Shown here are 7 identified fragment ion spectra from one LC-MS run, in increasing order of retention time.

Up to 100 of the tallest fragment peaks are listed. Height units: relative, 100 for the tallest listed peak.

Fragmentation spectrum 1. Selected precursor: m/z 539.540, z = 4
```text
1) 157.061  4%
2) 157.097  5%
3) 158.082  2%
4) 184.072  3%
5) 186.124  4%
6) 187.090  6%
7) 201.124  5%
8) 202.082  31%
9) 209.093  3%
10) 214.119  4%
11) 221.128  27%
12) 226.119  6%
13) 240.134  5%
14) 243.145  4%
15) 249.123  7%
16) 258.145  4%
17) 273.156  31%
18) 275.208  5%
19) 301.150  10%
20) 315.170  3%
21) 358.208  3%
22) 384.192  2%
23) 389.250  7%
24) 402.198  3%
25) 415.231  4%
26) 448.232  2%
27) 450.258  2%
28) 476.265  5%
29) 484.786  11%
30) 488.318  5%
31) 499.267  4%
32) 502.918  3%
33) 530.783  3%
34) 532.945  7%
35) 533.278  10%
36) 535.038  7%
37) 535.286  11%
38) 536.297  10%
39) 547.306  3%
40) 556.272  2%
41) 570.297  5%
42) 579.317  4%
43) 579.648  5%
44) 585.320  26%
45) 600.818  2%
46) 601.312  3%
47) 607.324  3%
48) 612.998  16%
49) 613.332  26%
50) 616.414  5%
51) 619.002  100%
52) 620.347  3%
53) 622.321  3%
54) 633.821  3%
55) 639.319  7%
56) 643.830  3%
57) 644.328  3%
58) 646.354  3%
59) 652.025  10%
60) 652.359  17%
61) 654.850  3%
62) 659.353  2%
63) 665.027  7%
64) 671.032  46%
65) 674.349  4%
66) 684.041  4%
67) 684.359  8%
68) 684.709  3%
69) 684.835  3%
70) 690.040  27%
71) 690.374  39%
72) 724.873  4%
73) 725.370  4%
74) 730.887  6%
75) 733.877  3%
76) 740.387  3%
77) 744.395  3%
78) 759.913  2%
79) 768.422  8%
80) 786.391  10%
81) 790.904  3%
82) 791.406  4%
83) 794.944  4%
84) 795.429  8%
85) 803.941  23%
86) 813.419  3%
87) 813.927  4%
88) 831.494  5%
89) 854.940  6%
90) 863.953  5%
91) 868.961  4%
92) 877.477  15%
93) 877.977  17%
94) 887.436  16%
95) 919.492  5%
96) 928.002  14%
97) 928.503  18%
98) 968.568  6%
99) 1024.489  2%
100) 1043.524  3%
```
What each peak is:
ion	m/z
int(GV)	157.097
b3-H2O+	184.072
int(VN-CO)	186.124
int(VT)	201.124
b3+	202.082
int(VN)	214.119
int(TF-CO)	221.128
int(PQ)	226.119
int(GVT-H2O)	240.134
int(NK)	243.145
int(TF)	249.123
int(GVT)	258.145
a4+	273.156
y2+	275.208
b4+	301.150
b5-H2O+	384.192
y3+	389.250
b5+	402.198
y8++	484.786
y4+	488.318
precursor-H2O++++	535.038
precursor-NH3++++	535.286
y14+++	536.297
y15+++	585.320
y5+	616.414
y16+++	619.002
y17+++	652.025
y17+++ iso1	652.359
y11++	654.850
y18+++	671.032
y19+++	690.040
y19+++ iso1	690.374
y13-NH3++	759.913
y13++	768.422
y14-H2O++	794.944
y14-NH3++	795.429
y14++	803.941
y15-NH3++	868.961
y15++	877.477
y15++ iso1	877.977
y16-NH3++	919.492
y16++	928.002
y16++ iso1	928.503
y8+	968.568
Candidate: SGGVTFAARPQDHSQKVNKK (prob. 0.99)
Residues the ladder does not order: A8-R9, P10-D12, H13-Q15

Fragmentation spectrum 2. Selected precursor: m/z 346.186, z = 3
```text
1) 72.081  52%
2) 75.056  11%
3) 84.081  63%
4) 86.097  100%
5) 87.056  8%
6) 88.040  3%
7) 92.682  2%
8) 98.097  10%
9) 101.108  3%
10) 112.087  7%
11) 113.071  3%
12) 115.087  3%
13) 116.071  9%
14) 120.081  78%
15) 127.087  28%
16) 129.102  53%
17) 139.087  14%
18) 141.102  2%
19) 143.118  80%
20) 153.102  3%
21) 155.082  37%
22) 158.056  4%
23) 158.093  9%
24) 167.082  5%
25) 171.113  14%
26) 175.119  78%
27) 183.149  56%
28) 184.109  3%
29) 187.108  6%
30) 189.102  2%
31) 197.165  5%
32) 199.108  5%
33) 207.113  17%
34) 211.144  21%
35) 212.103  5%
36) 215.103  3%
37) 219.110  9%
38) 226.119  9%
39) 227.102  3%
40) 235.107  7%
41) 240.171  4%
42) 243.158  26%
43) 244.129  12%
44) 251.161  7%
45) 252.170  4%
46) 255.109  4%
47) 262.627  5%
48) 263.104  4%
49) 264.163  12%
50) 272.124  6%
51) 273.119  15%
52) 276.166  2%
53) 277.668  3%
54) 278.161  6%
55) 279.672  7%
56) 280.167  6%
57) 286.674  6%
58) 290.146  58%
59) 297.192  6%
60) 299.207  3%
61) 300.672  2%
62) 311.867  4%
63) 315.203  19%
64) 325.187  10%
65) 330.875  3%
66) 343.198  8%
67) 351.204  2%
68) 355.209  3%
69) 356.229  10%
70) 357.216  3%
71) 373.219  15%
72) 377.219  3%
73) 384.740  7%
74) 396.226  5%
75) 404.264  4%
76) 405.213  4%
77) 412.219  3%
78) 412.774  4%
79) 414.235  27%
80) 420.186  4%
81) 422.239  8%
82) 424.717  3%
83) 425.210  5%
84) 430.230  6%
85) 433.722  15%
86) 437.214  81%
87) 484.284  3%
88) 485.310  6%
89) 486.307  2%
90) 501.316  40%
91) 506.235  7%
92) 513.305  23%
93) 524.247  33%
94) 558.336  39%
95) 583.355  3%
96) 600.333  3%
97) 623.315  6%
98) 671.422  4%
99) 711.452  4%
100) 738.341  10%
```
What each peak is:
ion	m/z
Imm-V	72.081
Imm-K-NH3	84.081
Imm-L/I	86.097
Imm-D	88.040
Imm-K	101.108
Imm-R-NH3	112.087
Imm-F	120.081
b3-H2O++	141.102
a2+	143.118
b2-H2O+	153.102
y1-NH3+	158.093
b2+	171.113
y1+	175.119
int(VS)	187.108
b4-NH3++	199.108
int(SF-CO)	207.113
int(DV)	215.103
y3++	219.110
int(SF)	235.107
int(KD)	244.129
y4++	262.627
int(FD)	263.104
y2-NH3+	273.119
y2+	290.146
b3+	299.207
b6++	300.672
int(KDV)	343.198
int(IKD)	357.216
b4-H2O+	396.226
b4+	414.235
y3-NH3+	420.186
y7-H2O++	424.717
y7-NH3++	425.210
int(KDVS)	430.230
y7++	433.722
y3+	437.214
a5+	485.310
y4-H2O+	506.235
b5+	513.305
y4+	524.247
b6+	600.333
y5+	623.315
y6+	738.341
Candidate: GIKDVSFDR (prob. 0.99)
Residues the ladder does not order: G1-I2

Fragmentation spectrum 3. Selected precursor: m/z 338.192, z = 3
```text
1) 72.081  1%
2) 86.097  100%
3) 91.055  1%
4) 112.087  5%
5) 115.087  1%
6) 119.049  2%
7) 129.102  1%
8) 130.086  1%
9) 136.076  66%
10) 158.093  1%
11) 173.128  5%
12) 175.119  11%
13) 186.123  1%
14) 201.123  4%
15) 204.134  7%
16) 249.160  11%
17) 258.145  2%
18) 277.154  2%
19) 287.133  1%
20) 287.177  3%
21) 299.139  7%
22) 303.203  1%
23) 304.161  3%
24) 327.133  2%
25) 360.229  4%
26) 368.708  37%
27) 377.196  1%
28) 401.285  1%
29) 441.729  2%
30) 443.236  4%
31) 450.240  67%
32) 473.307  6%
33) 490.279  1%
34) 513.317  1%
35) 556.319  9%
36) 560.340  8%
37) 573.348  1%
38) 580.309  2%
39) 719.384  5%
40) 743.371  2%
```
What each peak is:
ion	m/z
Imm-L/I	86.097
Imm-R-NH3	112.087
Imm-Y	136.076
y1-NH3+	158.093
y1+	175.119
a2+	249.160
b2+	277.154
y2-NH3+	287.133
y4++	287.177
int(YY-CO)	299.139
y2+	304.161
int(YY)	327.133
y5++	368.708
y6-NH3++	441.729
y3-NH3+	443.236
y6++	450.240
y4-NH3+	556.319
y4+	573.348
y5-NH3+	719.384
Candidate: LYYLRER (prob. 0.99)
Residues the ladder does not order: L4-R5

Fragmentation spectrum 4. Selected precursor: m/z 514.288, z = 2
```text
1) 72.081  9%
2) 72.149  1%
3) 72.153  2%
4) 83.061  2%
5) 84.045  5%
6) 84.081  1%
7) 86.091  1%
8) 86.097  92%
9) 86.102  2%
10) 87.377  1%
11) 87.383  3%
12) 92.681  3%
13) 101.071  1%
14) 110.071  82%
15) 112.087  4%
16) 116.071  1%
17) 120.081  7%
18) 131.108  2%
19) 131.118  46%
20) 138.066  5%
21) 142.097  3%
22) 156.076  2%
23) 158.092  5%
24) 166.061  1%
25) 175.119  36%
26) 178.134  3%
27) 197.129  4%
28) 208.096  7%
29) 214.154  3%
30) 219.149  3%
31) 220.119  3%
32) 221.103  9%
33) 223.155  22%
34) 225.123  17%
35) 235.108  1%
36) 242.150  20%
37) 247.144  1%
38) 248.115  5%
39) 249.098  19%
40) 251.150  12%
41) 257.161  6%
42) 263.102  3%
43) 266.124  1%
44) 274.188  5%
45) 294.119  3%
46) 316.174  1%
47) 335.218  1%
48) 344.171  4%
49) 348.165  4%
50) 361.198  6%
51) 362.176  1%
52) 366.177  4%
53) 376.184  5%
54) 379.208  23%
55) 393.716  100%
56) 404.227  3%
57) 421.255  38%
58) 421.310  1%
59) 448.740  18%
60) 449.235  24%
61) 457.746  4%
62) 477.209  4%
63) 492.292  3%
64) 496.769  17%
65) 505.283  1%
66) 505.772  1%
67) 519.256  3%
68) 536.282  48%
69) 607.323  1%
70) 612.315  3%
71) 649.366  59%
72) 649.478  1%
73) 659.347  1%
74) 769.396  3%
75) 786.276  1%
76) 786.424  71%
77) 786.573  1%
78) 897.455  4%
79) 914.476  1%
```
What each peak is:
ion	m/z
Imm-V	72.081
Imm-Q-NH3	84.045
Imm-L/I	86.097
Imm-Q	101.071
Imm-H	110.071
Imm-R-NH3	112.087
Imm-F	120.081
y1-NH3+	158.092
y1+	175.119
a2+	214.154
int(FV-CO)	219.149
int(HI-CO)	223.155
b2-NH3+	225.123
int(DF-CO)	235.108
b2+	242.150
int(FV)	247.144
int(HI)	251.150
y2-NH3+	257.161
int(DF)	263.102
int(QH)	266.124
y2+	274.188
b3-H2O+	361.198
int(HID)	366.177
int(IDF)	376.184
b3+	379.208
y6++	393.716
y3-NH3+	404.227
y3+	421.255
y7-H2O++	448.740
y7-NH3++	449.235
y7++	457.746
b4+	492.292
precursor-H2O++	505.283
precursor-NH3++	505.772
y4-NH3+	519.256
y4+	536.282
b5+	607.323
y5+	649.366
y6-NH3+	769.396
y6+	786.424
y7-NH3+	897.455
y7+	914.476
Candidate: LQHIDFVR (prob. 0.99)
Residues the ladder does not order: none

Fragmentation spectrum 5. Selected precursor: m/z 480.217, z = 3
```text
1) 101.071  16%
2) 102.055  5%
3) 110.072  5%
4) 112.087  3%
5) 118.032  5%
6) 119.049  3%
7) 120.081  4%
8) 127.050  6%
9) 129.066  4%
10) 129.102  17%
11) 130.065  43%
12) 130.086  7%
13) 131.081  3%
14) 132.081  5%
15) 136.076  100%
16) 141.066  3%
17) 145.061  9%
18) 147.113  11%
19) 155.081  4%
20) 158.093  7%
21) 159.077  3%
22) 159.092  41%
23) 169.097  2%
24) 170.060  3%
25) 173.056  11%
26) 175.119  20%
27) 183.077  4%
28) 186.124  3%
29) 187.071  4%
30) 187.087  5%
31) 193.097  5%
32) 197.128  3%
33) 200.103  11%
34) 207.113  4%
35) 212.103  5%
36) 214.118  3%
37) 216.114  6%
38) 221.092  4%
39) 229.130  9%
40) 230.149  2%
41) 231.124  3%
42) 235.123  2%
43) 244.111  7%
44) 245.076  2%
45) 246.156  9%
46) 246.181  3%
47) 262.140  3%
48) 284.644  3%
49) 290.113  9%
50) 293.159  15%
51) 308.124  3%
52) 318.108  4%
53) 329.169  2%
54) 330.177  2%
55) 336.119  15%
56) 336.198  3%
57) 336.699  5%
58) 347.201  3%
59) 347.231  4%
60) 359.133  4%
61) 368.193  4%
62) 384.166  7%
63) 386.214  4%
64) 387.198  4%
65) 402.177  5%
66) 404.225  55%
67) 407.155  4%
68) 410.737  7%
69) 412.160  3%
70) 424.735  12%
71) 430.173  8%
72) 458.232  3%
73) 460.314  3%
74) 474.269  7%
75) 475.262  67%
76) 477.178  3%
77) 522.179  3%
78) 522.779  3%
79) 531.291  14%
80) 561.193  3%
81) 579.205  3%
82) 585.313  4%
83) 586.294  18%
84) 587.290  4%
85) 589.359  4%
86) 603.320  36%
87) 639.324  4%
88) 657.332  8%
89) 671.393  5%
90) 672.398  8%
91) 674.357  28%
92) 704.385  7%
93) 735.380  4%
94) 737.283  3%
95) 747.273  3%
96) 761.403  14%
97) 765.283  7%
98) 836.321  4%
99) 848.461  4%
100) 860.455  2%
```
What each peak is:
ion	m/z
Imm-Q	101.071
Imm-R-NH3	112.087
int(AG)	129.066
int(GT-CO)	131.081
Imm-Y	136.076
int(GT-H2O)	141.066
a2+	145.061
y1-NH3+	158.093
int(GT)	159.077
Imm-W	159.092
b2+	173.056
y1+	175.119
int(AD)	187.071
int(GY-CO)	193.097
int(AQ)	200.103
int(GY)	221.092
y2-NH3+	229.130
y2+	246.156
y6-H2O++	293.159
a3+	308.124
b3-H2O+	318.108
y7-NH3++	329.169
y3-NH3+	330.177
b3+	336.119
y3+	347.201
int(DGW)	359.133
y4-H2O+	386.214
y4-NH3+	387.198
y4+	404.225
b4+	407.155
int(ADGW)	430.173
y5-NH3+	458.232
y5+	475.262
b5+	522.179
b6-H2O+	561.193
b6+	579.205
y6-H2O+	585.313
y6-NH3+	586.294
y6+	603.320
y7-NH3+	657.332
y7+	674.357
b7-H2O+	747.273
b7+	765.283
b8+	836.321
Candidate: DGYADGWAQAGTAR (prob. 0.99)
Residues the ladder does not order: D1-G2

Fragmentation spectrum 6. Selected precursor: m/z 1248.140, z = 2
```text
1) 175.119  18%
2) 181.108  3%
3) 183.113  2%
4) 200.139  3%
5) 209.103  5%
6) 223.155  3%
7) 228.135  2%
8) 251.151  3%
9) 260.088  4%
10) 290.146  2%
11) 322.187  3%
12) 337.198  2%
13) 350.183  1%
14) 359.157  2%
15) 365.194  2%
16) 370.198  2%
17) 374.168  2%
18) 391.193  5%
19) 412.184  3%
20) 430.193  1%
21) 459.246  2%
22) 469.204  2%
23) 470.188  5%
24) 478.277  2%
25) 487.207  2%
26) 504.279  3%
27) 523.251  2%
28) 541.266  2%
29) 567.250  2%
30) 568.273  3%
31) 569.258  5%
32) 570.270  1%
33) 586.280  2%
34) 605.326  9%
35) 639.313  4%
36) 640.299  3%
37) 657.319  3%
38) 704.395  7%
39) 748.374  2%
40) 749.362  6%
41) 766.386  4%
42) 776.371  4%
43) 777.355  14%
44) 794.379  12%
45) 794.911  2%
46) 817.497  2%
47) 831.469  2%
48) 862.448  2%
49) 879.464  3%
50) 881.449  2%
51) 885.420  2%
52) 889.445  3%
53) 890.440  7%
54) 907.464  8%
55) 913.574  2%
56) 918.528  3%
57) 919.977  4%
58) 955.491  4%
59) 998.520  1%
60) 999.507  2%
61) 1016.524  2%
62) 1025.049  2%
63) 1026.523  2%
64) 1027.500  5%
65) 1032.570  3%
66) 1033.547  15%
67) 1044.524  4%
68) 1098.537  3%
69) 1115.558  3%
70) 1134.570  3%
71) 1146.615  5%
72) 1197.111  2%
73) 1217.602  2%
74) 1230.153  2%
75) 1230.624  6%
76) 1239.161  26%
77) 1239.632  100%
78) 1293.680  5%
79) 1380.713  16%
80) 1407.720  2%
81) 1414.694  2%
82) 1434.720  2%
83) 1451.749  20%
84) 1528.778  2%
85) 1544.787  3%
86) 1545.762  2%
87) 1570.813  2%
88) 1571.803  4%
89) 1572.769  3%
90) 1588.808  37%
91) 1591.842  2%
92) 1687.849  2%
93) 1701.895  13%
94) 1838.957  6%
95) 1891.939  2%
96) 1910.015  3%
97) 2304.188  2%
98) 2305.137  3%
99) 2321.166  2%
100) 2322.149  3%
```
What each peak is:
ion	m/z
y1+	175.119
int(AH-CO)	181.108
a2+	200.139
int(AH)	209.103
int(HI-CO)	223.155
b2+	228.135
int(HI)	251.151
int(SDG)	260.088
y2+	290.146
int(AHI)	322.187
int(VSDG)	359.157
int(GVAH)	365.194
y3-NH3+	374.168
y3+	391.193
b4-H2O+	412.184
b4+	430.193
int(AHIH)	459.246
b5-H2O+	469.204
b5-NH3+	470.188
y4+	504.279
b6-H2O+	568.273
b6-NH3+	569.258
b6+	586.280
y5+	605.326
b7-H2O+	639.313
b7-NH3+	640.299
b7+	657.319
y6+	704.395
a8+	766.386
b8-H2O+	776.371
b8-NH3+	777.355
b8+	794.379
y14++	794.911
a9+	879.464
b9-H2O+	889.445
b9-NH3+	890.440
b9+	907.464
y8+	918.528
y16++	919.977
y17++	955.491
a10+	1016.524
b10-H2O+	1026.523
b10-NH3+	1027.500
y9+	1032.570
y19++	1033.547
b10+	1044.524
b11-NH3+	1098.537
b11+	1115.558
y21++	1134.570
y10+	1146.615
precursor-NH3++	1239.632
y11+	1293.680
y12+	1380.713
y13-NH3+	1434.720
y13+	1451.749
y14-H2O+	1570.813
y14+	1588.808
y15+	1701.895
y16+	1838.957
b22+	2321.166
Candidate: QVSDGVAHIHASFNNTIVTITDR (prob. 0.99)
Residues the ladder does not order: Q1-V2, S3-D4, G5-V6, T16-I17

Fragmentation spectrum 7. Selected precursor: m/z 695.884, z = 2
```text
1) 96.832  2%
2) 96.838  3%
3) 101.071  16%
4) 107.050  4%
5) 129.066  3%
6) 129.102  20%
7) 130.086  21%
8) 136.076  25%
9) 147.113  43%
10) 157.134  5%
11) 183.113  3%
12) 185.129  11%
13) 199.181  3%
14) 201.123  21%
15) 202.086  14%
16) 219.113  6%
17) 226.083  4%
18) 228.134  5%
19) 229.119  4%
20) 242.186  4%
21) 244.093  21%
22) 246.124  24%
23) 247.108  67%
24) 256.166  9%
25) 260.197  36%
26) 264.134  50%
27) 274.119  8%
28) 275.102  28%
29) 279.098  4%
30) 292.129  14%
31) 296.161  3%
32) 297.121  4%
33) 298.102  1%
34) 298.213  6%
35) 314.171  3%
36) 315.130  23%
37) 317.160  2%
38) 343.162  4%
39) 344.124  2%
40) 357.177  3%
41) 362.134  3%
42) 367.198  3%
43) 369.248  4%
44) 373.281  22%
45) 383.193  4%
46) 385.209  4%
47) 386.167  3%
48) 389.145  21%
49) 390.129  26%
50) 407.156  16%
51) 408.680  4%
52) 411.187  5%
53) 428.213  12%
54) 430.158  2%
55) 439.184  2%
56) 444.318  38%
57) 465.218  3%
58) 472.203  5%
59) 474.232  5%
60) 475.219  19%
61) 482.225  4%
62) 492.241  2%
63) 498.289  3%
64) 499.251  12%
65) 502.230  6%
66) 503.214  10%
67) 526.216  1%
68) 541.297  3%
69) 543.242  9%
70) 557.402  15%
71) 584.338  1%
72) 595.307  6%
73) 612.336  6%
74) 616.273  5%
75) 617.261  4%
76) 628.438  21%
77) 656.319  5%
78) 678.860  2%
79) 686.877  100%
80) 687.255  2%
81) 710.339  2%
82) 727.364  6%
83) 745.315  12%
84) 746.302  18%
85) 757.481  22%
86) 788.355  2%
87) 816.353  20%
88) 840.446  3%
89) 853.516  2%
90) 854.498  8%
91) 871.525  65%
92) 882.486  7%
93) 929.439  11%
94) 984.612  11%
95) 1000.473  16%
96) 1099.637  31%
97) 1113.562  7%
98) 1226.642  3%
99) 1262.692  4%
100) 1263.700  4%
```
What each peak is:
ion	m/z
a1+	101.071
y1-H2O+	129.102
y1-NH3+	130.086
Imm-Y	136.076
y1+	147.113
int(AI-CO)	157.134
int(AI)	185.129
int(DI-CO)	201.123
int(NE-H2O)	226.083
int(IN)	228.134
int(DI)	229.119
y2-H2O+	242.186
int(NE)	244.093
int(AIA)	256.166
y2+	260.197
a2+	264.134
b2-H2O+	274.119
b2-NH3+	275.102
int(YD)	279.098
b2+	292.129
int(EAI-H2O)	296.161
int(NEA-H2O)	297.121
int(IAL)	298.213
int(EAI)	314.171
int(NEA)	315.130
int(DIN)	343.162
int(INE)	357.177
int(AIAL)	369.248
y3+	373.281
int(EAIA)	385.209
b3-H2O+	389.145
b3-NH3+	390.129
b3+	407.156
int(INEA)	428.213
y4+	444.318
int(DINE)	472.203
b4-H2O+	502.230
b4-NH3+	503.214
y5+	557.402
b5-H2O+	616.273
b5-NH3+	617.261
y6+	628.438
precursor-H2O++	686.877
b6-H2O+	745.315
b6-NH3+	746.302
y7+	757.481
b7-H2O+	816.353
y8-H2O+	853.516
y8-NH3+	854.498
y8+	871.525
b8-H2O+	929.439
y9+	984.612
b9-H2O+	1000.473
y10+	1099.637
b10-H2O+	1113.562
b11-H2O+	1226.642
y11+	1262.692
y11+ iso1	1263.700
Candidate: QYDINEAIALLK (prob. 0.99)
Residues the ladder does not order: none

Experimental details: Recorded for this sample: method: data-dependent acquisition. Enzymatic digestion was performed using trypsin. The method of fragmentation was HCD.